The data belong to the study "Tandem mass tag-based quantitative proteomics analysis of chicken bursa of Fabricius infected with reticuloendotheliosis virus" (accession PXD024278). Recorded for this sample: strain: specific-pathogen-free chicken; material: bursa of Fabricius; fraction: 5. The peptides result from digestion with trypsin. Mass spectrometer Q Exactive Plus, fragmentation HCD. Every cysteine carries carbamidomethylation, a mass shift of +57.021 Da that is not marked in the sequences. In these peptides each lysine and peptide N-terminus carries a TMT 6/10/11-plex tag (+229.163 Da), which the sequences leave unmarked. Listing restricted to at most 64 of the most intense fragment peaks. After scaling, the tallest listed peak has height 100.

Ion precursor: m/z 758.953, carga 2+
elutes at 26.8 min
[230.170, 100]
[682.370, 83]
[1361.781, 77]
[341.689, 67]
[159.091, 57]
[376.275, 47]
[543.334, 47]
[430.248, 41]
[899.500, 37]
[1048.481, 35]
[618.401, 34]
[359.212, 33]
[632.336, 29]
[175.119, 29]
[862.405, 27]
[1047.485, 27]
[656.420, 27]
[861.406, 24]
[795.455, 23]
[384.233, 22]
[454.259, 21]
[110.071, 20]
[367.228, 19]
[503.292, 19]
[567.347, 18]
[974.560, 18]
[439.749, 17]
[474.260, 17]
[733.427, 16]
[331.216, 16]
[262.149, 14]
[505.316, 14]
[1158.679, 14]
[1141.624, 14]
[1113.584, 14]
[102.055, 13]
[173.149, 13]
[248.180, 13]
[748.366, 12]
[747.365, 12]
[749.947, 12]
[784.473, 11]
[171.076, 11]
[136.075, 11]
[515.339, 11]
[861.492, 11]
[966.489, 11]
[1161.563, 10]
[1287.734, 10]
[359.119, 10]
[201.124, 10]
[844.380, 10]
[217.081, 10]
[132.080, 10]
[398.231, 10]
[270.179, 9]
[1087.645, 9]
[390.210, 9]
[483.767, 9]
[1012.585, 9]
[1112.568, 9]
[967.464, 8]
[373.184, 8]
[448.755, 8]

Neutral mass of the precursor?
Subtract 1.00728 from the m/z and multiply the result by 2: 1515.891 Da.

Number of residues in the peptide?
Number of residues: 9.

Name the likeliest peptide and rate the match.
EALIQDLEK (very high)

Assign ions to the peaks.
102.055 imm E, 230.170 cleaved tag, 331.216 a1, 359.212 b1, 376.275 y1, 430.248 b2, 505.316 y2, 515.339 a3, 543.334 b3, 618.401 y3, 656.420 b4, 733.427 y4, 749.947 parent-H2O^2+, 784.473 b5, 861.492 y5, 899.500 b6, 974.560 y6, 1012.585 b7, 1087.645 y7, 1141.624 b8, 1158.679 y8
Probable co-eluting peptide: HSIDITSELWNDELQSR [z=3] - 175.119 y1, 262.149 y2, 390.210 y3, 454.259 b2, 503.292 y4, 567.347 b3, 632.336 y5, 682.370 b4, 747.365 y6, 795.455 b5, 861.406 y7, 1047.485 y8, 1112.568 b8